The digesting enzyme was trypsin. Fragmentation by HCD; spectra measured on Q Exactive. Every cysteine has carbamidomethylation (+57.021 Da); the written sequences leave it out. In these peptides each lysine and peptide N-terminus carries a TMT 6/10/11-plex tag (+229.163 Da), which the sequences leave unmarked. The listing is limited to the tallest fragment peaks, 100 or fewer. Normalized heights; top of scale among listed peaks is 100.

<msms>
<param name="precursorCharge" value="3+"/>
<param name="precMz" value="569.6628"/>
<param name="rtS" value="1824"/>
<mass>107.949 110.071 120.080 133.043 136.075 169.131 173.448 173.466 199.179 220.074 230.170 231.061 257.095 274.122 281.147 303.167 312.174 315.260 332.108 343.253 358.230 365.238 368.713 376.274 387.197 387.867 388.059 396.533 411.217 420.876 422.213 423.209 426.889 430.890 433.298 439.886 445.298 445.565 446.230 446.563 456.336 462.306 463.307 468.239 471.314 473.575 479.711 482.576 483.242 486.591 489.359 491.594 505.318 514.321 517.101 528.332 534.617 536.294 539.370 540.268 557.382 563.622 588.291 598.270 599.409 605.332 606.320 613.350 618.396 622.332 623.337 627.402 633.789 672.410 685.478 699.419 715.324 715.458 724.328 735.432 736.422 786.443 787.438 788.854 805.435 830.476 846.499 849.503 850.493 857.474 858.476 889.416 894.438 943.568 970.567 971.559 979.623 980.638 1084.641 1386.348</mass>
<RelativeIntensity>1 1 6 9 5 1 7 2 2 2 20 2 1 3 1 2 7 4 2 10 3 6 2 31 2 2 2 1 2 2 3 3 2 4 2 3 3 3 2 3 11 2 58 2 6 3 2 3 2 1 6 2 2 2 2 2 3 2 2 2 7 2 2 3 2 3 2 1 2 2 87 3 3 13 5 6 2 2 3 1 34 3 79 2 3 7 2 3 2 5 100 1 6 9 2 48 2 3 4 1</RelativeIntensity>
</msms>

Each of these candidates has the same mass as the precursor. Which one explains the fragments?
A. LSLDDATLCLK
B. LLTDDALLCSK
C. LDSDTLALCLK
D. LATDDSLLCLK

LLTDDALLCSK, option B.

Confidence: 0.99
Labelled peaks: imm C(cam) = 133.043, tag ion = 230.170, int(DD) = 231.061, int(LC) = 274.122, y_3-18^2 = 303.167, y_3^2 = 312.174, a_1 = 315.260, int(TDD) = 332.108, b_1 = 343.253, y_4^2 = 368.713, y_1 = 376.274, y_2-18 = 445.298, b_2 = 456.336, y_2 = 463.307, b_3-18 = 539.370, b_3 = 557.382, y_3-18 = 605.332, y_3 = 623.337, b_4 = 672.410, y_4 = 736.422, b_5 = 787.438, a_6 = 830.476, y_5 = 849.503, b_6 = 858.476, a_7 = 943.568, b_7 = 971.559, b_8 = 1084.641